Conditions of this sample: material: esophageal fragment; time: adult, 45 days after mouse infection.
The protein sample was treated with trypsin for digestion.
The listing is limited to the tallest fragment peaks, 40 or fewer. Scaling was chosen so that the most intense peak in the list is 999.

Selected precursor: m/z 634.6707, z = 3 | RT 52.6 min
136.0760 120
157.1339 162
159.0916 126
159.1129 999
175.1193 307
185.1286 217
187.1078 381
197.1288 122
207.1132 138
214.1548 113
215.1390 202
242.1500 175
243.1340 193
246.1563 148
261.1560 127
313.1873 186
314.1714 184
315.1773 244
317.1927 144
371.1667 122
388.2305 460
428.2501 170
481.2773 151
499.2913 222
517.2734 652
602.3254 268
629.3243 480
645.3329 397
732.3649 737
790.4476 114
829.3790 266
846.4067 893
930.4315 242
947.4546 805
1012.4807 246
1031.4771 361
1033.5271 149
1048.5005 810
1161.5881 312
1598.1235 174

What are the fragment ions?
175.1193 y_1, 246.1563 y_2, 317.1927 y_3, 388.2305 y_4, 517.2734 y_5, 645.3329 y_6, 732.3649 y_7, 846.4067 y_8, 947.4546 y_9, 1048.5005 y_10, 1161.5881 y_11, 187.1078 b_2, 428.2501 b_4, 499.2913 b_5, 829.3790 y_8-NH3, 930.4315 y_9-NH3, 1031.4771 y_10-NH3, 481.2773 b_5-H2O, 159.1129 a_2, 157.1339 LA-CO internal, 185.1286 LA internal, 197.1288 IT-H2O internal, 214.1548 QL-CO internal, 215.1390 IT internal, 242.1500 QL internal, 243.1340 IE internal, 313.1873 QLA internal, 314.1714 AIE internal

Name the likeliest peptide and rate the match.
SVQLAIEITTNSQEAAAR (confidence 99%)

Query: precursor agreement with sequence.
With a calculated m/z of 634.6691, the error comes to +2.5 ppm.